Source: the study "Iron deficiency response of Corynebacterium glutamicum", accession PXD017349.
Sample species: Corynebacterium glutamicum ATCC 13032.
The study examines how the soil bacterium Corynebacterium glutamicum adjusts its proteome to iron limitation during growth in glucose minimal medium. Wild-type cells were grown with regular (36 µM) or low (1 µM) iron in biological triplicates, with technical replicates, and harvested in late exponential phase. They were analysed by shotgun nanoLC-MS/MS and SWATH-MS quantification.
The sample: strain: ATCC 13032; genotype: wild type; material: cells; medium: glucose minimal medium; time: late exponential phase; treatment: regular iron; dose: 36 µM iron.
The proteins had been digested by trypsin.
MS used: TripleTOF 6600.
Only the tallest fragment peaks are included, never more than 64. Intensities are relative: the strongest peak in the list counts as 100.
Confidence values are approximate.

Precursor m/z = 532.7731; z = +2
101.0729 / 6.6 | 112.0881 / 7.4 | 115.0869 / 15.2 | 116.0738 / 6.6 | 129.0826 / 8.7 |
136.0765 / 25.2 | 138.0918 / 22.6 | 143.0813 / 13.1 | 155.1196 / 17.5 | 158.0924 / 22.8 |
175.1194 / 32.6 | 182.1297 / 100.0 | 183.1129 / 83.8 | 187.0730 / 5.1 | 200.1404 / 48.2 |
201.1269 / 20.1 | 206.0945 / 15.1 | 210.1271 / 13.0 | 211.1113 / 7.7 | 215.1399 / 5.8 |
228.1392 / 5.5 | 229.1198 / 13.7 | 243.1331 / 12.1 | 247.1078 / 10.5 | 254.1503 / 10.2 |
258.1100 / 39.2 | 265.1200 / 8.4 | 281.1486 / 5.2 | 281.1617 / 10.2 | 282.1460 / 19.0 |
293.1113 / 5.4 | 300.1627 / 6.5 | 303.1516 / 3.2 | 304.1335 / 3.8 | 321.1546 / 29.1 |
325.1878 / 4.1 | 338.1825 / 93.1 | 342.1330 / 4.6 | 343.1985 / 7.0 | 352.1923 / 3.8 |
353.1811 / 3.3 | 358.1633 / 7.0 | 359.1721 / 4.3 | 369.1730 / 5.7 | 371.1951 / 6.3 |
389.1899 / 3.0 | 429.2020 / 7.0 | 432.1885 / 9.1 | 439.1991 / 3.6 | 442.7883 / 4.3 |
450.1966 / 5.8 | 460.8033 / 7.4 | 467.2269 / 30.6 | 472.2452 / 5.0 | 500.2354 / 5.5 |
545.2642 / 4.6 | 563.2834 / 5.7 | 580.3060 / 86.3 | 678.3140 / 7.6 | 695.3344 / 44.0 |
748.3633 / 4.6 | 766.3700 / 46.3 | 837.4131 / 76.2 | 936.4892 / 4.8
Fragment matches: y1+ at 175.1194, y2+ at 338.1825, y3+ at 467.2269, y4+ at 580.3060, y5+ at 695.3344, y6+ at 766.3700, y7+ at 837.4131, y8+ at 936.4892, y1-NH3+ at 158.0924, y2-NH3+ at 321.1546, y3-NH3+ at 450.1966, y4-NH3+ at 563.2834, y5-NH3+ at 678.3140, y6-H2O+ at 748.3633, b2-H2O+ at 210.1271, b2-NH3+ at 211.1113, b3-H2O+ at 281.1617, b3-NH3+ at 282.1460, b4-H2O+ at 352.1923, b4-NH3+ at 353.1811, a1+ at 101.0729, a2+ at 200.1404, int. AA-CO at 115.0869, int. AA at 143.0813, int. AD at 187.0730, int. LE-CO at 215.1399, int. DL at 229.1198, int. LE at 243.1331, int. AAD at 258.1100, int. EY-CO at 265.1200, int. EY at 293.1113, int. DLE at 358.1633, int. AADL at 371.1951, int. ADLE at 429.2020, Imm-R-NH3 at 112.0881, Imm-Y at 136.0765
Top candidate: QVAADLEYR
Certainty: 0.99
Error: +1.7 ppm; Bonds covered: 8 of 8; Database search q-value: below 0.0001; From protein: Xaa-Pro aminopeptidase (Cgl1620, Q8NQ32); Organism: Corynebacterium glutamicum; Neutral mass: 1063.532 Da